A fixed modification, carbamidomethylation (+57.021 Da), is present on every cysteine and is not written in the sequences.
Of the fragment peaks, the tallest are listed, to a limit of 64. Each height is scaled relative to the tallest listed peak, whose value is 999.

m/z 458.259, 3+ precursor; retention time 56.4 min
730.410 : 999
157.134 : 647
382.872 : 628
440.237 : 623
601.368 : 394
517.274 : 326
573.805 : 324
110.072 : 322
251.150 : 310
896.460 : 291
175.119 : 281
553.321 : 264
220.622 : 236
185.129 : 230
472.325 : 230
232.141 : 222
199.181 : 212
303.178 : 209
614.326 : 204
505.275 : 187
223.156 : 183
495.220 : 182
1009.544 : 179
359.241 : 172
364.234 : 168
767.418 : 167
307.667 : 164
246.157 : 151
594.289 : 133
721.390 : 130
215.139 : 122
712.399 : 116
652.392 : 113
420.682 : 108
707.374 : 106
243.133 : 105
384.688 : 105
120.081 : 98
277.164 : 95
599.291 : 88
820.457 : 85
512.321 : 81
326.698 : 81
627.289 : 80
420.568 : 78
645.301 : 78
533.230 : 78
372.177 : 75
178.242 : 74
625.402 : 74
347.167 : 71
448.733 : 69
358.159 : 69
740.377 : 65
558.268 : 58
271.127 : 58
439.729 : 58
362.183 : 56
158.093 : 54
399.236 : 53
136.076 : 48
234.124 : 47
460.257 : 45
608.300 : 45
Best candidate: LLHLEDVLHQR (highly likely)
Elemental formula: C61H101N19O17
Theoretical neutral mass: 1371.7623 Da
Cleavages seen: 10 of 10
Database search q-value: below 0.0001
Fragment assignments:
110.07	imm H
158.09	y1-17
175.12	y1
199.18	a2
220.62	y3^2+
277.16	y4^2+
303.18	y2
326.70	y5^2+
358.16	int. LED
364.23	b3
382.87	y9^3+
420.57	y10^3+
439.73	y7-18^2+
440.24	y3
448.73	y7^2+
495.22	int. HLED
505.28	y8^2+
553.32	y4
573.81	y9^2+
652.39	y5
721.39	b6
767.42	y6
820.46	b7
896.46	y7
1009.54	y8

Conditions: Sample: Moorella thermoacetica ATCC 39073. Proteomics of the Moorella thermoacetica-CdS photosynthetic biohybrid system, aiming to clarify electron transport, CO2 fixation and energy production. Protein digestion was performed with trypsin. For these measurements the instrument was Orbitrap Fusion Lumos and fragmentation was done by HCD.